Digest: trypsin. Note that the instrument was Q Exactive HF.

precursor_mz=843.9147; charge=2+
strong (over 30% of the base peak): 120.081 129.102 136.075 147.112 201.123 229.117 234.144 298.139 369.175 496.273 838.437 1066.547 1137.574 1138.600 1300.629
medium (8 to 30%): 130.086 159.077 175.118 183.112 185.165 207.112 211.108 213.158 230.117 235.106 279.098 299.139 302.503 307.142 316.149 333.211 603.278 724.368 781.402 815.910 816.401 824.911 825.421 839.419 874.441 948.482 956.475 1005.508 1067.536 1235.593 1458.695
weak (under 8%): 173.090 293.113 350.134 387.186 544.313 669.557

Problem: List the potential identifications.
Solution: DLSAYADINEVYVSK
Certainty: 99%

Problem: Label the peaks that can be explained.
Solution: 129.102: y(1)-H2O, 130.086: y(1)-NH3, 136.075: imm(Y), 147.112: y(1), 159.077: int. SA, 201.123: a(2), 207.112: int. AY-CO, 211.108: b(2)-H2O, 229.117: b(2), 234.144: y(2), 235.106: int. AY, 298.139: b(3)-H2O, 316.149: b(3), 333.211: y(3), 350.134: int. YAD, 369.175: b(4)-H2O, 387.186: b(4), 496.273: y(4), 603.278: b(6)-H2O, 1066.547: y(9), 1137.574: y(10), 1300.629: y(11), 1458.695: y(13)